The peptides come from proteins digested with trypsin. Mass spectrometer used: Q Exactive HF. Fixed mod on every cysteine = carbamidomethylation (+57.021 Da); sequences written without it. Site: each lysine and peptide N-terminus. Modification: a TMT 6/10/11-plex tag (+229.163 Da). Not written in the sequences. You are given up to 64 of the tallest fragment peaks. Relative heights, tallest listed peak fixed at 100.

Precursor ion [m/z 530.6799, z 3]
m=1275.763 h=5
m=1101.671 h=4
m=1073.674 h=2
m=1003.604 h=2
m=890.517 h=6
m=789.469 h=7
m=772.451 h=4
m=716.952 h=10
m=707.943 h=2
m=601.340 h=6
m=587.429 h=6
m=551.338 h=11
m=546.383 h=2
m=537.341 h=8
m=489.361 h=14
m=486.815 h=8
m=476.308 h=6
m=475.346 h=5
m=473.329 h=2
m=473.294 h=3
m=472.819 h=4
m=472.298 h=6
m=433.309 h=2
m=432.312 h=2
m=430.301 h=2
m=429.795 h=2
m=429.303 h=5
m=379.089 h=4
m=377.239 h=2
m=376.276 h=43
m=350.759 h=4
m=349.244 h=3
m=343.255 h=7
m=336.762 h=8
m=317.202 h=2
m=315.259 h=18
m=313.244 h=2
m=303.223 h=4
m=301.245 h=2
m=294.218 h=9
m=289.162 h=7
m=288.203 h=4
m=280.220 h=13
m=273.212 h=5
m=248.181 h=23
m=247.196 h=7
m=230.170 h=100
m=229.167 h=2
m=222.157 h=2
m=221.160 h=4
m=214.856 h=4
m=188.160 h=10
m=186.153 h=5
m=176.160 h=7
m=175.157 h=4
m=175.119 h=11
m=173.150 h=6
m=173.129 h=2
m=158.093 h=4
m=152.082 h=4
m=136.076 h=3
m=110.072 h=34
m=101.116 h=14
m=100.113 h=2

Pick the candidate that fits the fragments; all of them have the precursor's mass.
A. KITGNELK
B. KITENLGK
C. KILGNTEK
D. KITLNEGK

Selected: A, KITGNELK. The counts of b and y ions that match are 12 for A, 8 for B, 6 for C and 7 for D.

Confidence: 99%
Explained peaks: 376.276 y1, 489.361 y2, 789.469 y5, 890.517 y6, 1003.604 y7, 587.429 b1, 294.218 b1^2, 350.759 b2^2, 429.795 b4^2, 486.815 b5^2, 1101.671 b6, 551.338 b6^2, 1073.674 a6, 230.170 intact tag, 430.301 b4^2+i